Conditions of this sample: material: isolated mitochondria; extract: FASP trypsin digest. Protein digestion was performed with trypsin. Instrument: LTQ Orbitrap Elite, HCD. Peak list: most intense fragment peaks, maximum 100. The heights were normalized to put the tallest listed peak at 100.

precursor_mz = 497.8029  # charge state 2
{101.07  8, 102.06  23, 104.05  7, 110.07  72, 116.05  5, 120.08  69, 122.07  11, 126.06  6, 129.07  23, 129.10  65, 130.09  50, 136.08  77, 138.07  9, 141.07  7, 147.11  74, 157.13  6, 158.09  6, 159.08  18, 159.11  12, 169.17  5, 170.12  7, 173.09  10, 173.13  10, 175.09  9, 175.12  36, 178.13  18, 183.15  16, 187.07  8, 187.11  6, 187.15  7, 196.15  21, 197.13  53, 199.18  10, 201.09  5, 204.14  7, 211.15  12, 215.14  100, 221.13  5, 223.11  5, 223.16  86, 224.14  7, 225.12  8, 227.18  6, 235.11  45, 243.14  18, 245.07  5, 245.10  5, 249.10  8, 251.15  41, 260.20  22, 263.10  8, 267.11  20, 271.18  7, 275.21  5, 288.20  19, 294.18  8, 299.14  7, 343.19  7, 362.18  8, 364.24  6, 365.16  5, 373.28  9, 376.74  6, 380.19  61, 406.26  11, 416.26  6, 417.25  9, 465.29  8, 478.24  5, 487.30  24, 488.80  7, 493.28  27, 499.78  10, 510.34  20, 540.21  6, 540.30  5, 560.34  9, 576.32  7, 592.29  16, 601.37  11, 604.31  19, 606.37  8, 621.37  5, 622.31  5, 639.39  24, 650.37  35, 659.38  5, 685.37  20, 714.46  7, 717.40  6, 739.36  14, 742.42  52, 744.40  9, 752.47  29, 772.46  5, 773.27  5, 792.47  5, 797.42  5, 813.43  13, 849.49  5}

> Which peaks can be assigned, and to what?
147.11 y1 +K, 260.20 y2 +I, 373.28 y3 +I, 510.34 y4 +H, 639.39 y5 +E, 752.47 y6 +I, 376.74 y6++, 243.14 b2 +EI, 129.10 y1-H2O, 130.09 y1-NH3, 621.37 y5-H2O, 225.12 b2-H2O, 604.31 b5-H2O, 717.40 b6-H2O, 102.06 a1, 215.14 a2, 488.80 parent-H2O++, 362.18 internal IEH-H2O, 364.24 internal HII, 380.19 internal IEH, 493.28 internal IIEH, 110.07 Imm-H

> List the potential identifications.
* EIIEHIIK (prob. 99%)

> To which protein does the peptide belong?
S-adenosylmethionine synthase (sam2, G1UAC4), residues 211 to 218.

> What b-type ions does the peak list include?
b2.

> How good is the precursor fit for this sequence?
Against the calculated m/z of 497.8002, the error is +5.4 ppm.

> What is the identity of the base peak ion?
That peak, m/z 215.14, is a2: the first 2 residues (EI), charge 1+, minus CO.